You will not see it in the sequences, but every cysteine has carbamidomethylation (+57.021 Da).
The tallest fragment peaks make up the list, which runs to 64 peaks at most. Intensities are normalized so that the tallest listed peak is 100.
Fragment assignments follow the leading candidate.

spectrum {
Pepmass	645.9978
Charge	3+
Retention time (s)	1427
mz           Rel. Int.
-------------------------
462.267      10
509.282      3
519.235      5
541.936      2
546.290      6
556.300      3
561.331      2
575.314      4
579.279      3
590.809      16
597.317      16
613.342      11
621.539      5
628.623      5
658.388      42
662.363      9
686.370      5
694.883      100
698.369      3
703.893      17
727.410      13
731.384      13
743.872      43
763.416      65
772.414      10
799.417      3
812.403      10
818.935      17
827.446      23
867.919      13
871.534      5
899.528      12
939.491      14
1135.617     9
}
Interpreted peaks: y4 (462.267) | y5 (561.331) | y6 (658.388) | y9^2 (519.235) | y13^2 (743.872) | y14^2 (812.403) | y14^3 (541.936) | b8 (899.528) | b10^2 (556.300) | y7-H3PO4 (727.410) | y9-H3PO4 (939.491) | y11-H3PO4 (1135.617) | y13-H3PO4^2 (694.883) | y14-H3PO4^2 (763.416) | y15-H3PO4^2 (827.446) | y15-NH3^2 (867.919) | b6-NH3 (686.370) | b11-H3PO4^2 (590.809) | parent-H3PO4^3 (613.342) | int PRPVPD (662.363)
Candidates:
1. ALQHPRPVPDS(ph)PVSVTR (very strong, 99%)
Modified residues: phosphorylation on S11
Elemental formula: C81H135N26O27P
Calculated mass: 1934.9728 Da
Precursor mass error: -0.6 ppm
Protein: Solute carrier family 26 member 6 (SLC26A6, Q9BXS9)
Measured neutral mass: 1934.972 Da
Peptide ends: one end was not made by the enzyme
Order not shown by the fragments: A1-Q3, P5-V8, P9-D10, S14-R17

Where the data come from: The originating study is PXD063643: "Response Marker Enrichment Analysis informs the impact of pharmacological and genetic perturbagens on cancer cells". Species sampled: Homo sapiens. Conditions of this sample: strain: P31/FUJ; material: acute myeloid leukaemia cell line cells; health: acute myeloid leukaemia; treatment: cytarabine; dose: 2 µM; time: 6 h; extract: phosphopeptide enrichment (TiO2). The proteins were cleaved with trypsin. The mass spectrometer was Q Exactive.